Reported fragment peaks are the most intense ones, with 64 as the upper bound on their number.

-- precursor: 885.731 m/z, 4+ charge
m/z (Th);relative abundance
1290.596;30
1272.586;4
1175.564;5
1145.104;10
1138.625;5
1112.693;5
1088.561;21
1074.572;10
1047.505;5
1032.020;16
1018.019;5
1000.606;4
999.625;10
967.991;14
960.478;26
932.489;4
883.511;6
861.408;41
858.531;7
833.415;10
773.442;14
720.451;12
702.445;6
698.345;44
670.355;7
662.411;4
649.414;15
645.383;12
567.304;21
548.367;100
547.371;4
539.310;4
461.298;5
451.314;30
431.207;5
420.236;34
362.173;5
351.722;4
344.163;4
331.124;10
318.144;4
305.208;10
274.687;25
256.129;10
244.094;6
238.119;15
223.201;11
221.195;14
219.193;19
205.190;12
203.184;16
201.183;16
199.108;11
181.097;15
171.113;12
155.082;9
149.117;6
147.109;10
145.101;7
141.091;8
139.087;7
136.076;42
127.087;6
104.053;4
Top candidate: (+304.21)-DFMYVSQDPK(+304.21)DQLLLGPTYATPK(+304.21) - 0.99
Chemical formula: C141[13C]21H255N36[15N]3O46S
Intensity explained: 77%
Observed mass: 3538.895 Da
Residues the ladder does not order: P9-D11, G16-T18
Fragment matches: 104.053 = M immonium, 127.087 = int(GP-CO), 136.076 = Y immonium, 155.082 = int(GP), 171.113 = int(LG), 181.097 = int(PT-H2O), 199.108 = int(PT), 238.119 = int(GPT-H2O), 244.094 = int(QD), 256.129 = int(GPT), 274.687 = y2++, 305.208 = cleaved tag, 331.124 = int(SQD), 351.722 = y4-H2O++, 420.236 = b1+, 451.314 = y1+, 539.310 = a2+, 548.367 = y2+, 567.304 = b2+, 645.383 = int(DPK(+304.21)), 649.414 = y3+, 670.355 = a3+, 698.345 = b3+, 702.445 = y4-H2O+, 720.451 = y4+, 773.442 = int(QDPK(+304.21)), 833.415 = a4+, 861.408 = b4+, 883.511 = y5+, 960.478 = b5+, 967.991 = b11++, 1032.020 = b12++, 1047.505 = b6+, 1088.561 = b13++, 1138.625 = y8+, 1145.104 = b14++, 1175.564 = b7+, 1272.586 = b8-H2O+, 1290.596 = b8+

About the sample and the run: The sample is from Capra hircus. Recorded for this sample: strain: Anhui white goat; material: ovary; itraq mix: prepubertal and pubertal ovaries. Peptides were produced with trypsin as the protease. Mass spectrometer: Q Exactive HF.